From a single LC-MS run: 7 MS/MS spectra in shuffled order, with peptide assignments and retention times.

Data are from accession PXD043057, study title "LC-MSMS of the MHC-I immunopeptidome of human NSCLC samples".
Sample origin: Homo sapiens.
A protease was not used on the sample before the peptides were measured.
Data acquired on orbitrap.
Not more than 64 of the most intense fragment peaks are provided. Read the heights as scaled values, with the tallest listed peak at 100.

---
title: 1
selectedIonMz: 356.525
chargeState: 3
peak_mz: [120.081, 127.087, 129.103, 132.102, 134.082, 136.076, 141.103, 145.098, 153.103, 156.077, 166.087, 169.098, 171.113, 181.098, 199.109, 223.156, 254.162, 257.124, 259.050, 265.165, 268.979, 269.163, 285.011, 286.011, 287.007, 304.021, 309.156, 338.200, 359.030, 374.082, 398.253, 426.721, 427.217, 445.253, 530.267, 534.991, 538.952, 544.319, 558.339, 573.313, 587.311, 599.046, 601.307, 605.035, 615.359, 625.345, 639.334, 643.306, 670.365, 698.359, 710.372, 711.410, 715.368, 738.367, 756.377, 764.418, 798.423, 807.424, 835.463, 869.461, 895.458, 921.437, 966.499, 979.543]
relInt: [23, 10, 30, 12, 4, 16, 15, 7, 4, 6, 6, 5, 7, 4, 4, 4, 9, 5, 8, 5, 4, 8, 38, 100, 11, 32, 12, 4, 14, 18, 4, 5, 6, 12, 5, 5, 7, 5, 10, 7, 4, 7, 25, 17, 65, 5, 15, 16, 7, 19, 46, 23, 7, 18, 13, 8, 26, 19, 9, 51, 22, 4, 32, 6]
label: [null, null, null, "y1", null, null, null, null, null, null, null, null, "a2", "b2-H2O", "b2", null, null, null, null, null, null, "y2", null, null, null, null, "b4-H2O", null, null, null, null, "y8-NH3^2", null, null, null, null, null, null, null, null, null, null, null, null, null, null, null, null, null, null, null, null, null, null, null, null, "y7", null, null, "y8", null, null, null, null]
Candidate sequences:
1. TPAGSRTQHL, probability 0.85
2. TPAGIQRSTH, probability 0.10
Eluted at 20.7 min

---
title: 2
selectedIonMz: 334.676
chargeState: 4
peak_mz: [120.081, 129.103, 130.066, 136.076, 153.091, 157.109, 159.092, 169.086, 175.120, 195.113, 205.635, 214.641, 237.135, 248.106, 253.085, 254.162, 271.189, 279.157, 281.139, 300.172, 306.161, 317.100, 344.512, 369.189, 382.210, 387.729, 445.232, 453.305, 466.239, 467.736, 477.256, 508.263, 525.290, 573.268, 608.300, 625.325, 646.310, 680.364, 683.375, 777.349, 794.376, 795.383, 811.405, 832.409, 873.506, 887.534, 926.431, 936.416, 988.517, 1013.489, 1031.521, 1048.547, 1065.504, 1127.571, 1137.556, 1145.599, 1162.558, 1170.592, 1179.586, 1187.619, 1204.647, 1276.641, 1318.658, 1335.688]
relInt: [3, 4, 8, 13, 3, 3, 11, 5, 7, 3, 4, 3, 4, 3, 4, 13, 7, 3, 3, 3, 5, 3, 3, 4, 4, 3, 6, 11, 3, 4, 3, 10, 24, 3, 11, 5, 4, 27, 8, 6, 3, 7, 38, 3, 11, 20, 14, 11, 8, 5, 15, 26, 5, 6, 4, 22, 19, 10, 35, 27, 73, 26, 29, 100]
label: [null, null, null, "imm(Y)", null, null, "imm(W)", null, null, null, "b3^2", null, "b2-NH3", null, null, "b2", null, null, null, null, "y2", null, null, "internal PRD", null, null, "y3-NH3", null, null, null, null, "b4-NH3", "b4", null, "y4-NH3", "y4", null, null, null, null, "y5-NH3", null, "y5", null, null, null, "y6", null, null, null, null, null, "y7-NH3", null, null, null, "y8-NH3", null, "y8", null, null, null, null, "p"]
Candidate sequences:
1. RPRDWYRRM, probability 0.99
Eluted at 45.4 min

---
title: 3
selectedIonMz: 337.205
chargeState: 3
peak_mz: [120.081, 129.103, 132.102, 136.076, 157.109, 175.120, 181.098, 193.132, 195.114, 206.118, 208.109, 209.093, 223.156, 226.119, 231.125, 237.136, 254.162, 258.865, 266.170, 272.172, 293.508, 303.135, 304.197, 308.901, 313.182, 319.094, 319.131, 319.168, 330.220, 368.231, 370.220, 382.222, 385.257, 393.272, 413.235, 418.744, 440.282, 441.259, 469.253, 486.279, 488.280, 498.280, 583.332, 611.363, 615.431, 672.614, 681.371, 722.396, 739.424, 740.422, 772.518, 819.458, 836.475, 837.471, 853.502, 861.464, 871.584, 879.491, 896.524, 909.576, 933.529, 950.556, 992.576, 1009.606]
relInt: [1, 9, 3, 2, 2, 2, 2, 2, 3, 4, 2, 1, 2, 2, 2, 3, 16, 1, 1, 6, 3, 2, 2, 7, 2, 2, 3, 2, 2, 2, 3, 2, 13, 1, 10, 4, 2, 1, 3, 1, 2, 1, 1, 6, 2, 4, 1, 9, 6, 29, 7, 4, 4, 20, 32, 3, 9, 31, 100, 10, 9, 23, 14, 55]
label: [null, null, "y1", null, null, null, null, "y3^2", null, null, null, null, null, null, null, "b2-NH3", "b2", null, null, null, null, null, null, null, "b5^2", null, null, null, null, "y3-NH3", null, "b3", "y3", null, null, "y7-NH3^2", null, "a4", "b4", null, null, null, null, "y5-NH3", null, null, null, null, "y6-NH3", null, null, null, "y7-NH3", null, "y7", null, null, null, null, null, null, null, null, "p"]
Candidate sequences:
1. RPQSRPRL, probability 0.99
Eluted at 22.2 min

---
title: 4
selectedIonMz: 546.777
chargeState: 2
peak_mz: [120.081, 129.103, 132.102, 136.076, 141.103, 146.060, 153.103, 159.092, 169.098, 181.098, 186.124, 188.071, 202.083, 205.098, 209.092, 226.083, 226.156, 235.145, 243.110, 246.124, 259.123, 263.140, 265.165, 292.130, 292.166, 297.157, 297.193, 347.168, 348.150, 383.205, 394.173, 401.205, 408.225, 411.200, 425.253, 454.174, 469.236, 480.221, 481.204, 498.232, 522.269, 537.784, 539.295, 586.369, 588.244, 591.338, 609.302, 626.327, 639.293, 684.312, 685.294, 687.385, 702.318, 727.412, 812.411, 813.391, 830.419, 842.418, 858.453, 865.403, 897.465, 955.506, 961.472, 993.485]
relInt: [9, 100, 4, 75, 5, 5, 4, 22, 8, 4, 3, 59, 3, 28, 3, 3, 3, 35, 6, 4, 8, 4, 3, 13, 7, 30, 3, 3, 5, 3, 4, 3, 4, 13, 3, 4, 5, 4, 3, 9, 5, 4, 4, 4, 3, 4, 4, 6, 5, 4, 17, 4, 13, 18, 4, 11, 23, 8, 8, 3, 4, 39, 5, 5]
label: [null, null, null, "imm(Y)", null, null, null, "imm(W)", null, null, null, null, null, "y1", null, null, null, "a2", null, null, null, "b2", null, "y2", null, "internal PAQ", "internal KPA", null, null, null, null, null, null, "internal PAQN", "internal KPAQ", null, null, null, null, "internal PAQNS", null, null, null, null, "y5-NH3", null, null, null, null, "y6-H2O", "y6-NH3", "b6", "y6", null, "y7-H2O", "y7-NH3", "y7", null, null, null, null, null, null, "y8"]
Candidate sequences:
1. VYKPAQNSW, probability 0.99
Eluted at 53.7 min

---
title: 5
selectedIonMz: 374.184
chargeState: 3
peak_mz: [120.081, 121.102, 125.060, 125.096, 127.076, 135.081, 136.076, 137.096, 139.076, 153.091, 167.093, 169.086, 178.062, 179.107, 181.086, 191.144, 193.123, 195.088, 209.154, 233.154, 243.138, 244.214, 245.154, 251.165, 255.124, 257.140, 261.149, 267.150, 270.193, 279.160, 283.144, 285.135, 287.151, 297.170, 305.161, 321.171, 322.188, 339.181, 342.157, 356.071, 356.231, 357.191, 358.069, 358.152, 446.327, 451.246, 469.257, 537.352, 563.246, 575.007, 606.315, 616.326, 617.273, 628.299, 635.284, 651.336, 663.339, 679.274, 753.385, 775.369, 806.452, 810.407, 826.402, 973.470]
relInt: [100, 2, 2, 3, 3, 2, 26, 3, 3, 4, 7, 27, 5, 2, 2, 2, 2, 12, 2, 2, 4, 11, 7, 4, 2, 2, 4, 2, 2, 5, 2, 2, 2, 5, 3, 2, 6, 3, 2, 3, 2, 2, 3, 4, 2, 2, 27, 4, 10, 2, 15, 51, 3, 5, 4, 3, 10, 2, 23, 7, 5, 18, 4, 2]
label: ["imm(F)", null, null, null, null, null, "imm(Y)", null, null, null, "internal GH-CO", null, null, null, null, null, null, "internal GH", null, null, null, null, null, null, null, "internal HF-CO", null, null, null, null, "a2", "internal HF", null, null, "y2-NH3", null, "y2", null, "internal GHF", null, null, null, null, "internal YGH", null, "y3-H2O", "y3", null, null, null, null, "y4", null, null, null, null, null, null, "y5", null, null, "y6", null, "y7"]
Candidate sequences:
1. FYGHFFRF, probability 0.95
Eluted at 110.9 min

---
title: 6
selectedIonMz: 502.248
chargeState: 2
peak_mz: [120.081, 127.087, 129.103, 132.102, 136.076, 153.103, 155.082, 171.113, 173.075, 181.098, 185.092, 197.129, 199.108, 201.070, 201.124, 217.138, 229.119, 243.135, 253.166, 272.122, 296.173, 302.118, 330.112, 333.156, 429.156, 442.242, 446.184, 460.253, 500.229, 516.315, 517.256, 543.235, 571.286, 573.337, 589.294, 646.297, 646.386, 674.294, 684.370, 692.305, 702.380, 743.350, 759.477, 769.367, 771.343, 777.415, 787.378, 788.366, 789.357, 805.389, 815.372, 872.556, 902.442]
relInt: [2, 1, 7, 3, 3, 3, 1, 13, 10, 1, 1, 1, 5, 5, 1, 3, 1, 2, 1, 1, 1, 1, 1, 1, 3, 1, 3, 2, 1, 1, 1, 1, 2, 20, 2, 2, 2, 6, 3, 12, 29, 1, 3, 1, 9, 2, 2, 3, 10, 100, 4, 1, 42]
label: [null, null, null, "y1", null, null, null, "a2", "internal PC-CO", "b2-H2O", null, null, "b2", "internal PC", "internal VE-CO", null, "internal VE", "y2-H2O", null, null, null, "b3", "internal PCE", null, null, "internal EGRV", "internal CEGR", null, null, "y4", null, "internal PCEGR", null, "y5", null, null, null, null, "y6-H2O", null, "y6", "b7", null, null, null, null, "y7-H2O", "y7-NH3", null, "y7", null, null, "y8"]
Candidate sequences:
1. TPCEGRVEL, probability 0.99
Eluted at 61.3 min

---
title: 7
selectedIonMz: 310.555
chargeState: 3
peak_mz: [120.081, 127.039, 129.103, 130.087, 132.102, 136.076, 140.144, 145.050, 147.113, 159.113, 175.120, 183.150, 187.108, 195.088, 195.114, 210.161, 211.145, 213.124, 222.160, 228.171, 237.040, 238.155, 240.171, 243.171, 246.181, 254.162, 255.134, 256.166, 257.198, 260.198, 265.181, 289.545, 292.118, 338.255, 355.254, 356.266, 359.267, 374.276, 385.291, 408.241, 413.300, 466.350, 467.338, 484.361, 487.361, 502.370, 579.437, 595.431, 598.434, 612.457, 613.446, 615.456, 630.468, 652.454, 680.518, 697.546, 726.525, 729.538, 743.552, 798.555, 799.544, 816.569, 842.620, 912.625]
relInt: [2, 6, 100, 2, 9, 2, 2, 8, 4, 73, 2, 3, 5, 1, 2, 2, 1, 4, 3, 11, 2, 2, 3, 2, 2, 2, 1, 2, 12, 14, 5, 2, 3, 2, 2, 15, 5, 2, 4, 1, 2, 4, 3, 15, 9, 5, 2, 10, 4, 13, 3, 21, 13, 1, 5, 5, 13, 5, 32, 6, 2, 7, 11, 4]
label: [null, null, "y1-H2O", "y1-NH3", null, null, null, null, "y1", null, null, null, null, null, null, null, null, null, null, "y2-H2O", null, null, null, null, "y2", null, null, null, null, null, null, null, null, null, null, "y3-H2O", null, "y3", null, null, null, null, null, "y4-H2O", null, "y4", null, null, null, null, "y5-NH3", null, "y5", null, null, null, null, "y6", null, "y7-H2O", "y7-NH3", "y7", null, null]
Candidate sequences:
1. ISVKKKVK, probability 0.85
Eluted at 16.3 min